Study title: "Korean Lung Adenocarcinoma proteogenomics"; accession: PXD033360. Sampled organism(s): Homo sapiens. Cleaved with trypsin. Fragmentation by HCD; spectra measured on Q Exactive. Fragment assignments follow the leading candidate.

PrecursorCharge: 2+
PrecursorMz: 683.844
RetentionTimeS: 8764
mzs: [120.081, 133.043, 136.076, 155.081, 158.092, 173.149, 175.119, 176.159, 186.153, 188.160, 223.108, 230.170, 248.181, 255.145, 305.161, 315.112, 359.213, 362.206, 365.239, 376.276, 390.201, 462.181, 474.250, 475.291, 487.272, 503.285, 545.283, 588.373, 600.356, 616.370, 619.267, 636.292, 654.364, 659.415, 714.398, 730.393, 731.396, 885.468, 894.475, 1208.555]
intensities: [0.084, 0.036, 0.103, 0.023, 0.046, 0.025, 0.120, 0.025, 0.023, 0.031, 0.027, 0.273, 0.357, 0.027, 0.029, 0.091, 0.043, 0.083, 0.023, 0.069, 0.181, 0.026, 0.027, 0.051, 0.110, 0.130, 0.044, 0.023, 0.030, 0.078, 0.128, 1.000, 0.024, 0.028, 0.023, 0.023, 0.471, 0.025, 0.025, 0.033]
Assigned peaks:
mz,ion
175.119,y1
636.292,y5
390.201,b1
503.285,b2
616.370,b3
731.396,b4
885.468,b6
158.092,y1-NH3
305.161,y2-NH3
619.267,y5-NH3
362.206,a1
475.291,a2
588.373,a3
155.081,int PG
315.112,int PGC(cam)
462.181,int PGC(cam)F
120.081,F immonium
133.043,C(cam) immonium
230.170,cleaved tag
Suggested sequence: (tmt)-C(cam)LIDPGC(cam)FR - very strong
Formula: C56[13C]4H96N15[15N]O16S2; Calculated mass: 1365.6736 Da; Matched intensity: 72%; Bond coverage: 6 of 8; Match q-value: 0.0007; Protein's organism: Homo sapiens; Measured neutral mass: 1365.673 Da; Order not shown by the fragments: P5-G6, C7-F8